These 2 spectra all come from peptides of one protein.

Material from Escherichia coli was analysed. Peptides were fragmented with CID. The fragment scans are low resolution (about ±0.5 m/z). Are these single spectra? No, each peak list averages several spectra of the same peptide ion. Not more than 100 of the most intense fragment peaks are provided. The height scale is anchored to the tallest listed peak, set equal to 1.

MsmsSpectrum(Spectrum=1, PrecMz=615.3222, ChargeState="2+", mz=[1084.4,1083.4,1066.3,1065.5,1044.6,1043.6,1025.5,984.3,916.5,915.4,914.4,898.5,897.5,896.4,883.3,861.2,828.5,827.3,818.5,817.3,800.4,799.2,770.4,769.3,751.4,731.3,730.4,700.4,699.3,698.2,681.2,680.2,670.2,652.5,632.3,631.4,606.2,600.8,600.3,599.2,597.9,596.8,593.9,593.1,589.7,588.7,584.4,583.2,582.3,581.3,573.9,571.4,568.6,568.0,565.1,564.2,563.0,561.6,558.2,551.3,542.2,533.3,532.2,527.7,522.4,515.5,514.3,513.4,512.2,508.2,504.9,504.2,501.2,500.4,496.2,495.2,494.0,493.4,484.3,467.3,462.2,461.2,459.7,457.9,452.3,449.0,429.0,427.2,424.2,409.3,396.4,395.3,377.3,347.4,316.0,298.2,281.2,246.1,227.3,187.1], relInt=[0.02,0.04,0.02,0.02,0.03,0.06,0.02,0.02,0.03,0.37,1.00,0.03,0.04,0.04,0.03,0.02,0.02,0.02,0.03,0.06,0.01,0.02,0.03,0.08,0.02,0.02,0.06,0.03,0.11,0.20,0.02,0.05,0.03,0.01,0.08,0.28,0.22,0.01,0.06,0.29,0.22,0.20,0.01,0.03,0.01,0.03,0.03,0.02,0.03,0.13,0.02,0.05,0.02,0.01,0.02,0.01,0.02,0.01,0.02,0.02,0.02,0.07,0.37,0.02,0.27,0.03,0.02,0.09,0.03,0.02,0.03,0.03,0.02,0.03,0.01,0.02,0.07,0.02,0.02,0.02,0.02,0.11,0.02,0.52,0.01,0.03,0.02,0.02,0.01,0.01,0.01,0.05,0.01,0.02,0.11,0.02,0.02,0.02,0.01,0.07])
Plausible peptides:
1. GEEPSVVANTVK - secure
Peaks accounted for: [(187.1, "b2"), (316.0, "b3"), (457.9, "y9(2+)"), (461.2, "y4"), (462.2, "y4+i"), (513.4, "y10-H2O(2+)"), (522.4, "y10(2+)"), (532.2, "y5"), (533.3, "y5+i"), (581.3, "b6-H2O"), (582.3, "b6-H2O+i"), (599.2, "b6"), (600.3, "b6+i"), (606.2, "parent-H2O(2+)"), (631.4, "y6"), (632.3, "y6+i"), (680.2, "b7-H2O"), (681.2, "b7-H2O+i"), (698.2, "b7"), (699.3, "b7+i"), (730.4, "y7"), (731.3, "y7+i"), (769.3, "b8"), (770.4, "b8+i"), (817.3, "y8"), (883.3, "b9"), (896.4, "y9-H2O"), (897.5, "y9-NH3"), (898.5, "y9-NH3+i"), (914.4, "y9"), (915.4, "y9+i"), (1043.6, "y10"), (1044.6, "y10+i"), (1083.4, "b11"), (1084.4, "b11+i")]

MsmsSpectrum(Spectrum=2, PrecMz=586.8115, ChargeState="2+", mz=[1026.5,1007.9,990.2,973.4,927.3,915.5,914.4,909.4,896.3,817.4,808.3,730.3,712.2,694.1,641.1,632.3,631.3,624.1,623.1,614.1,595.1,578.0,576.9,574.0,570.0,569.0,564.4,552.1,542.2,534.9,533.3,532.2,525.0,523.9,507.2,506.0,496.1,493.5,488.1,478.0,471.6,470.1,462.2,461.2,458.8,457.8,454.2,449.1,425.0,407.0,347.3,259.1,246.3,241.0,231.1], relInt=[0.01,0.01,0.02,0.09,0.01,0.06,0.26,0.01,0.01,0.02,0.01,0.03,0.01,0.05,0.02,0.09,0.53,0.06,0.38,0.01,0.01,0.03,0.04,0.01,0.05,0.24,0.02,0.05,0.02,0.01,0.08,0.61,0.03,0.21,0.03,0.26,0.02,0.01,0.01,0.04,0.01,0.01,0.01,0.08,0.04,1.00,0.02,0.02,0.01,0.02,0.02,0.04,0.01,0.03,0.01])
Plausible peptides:
1. EEPSVVANTVK - secure
Peaks accounted for: [(241.0, "b2-H2O"), (259.1, "b2"), (457.8, "y9(2+)"), (461.2, "y4"), (462.2, "y4+i"), (532.2, "y5"), (533.3, "y5+i"), (542.2, "b5"), (631.3, "y6"), (632.3, "y6+i"), (730.3, "y7"), (817.4, "y8"), (914.4, "y9"), (915.5, "y9+i")]

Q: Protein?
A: Chaperonin GroEL (groEL, P0A6F5).

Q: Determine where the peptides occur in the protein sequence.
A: GEEPSVVANTVK (459-470), EEPSVVANTVK (460-470).

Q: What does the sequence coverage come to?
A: The sequence coverage is 12 of 548 residues, equal to 2%.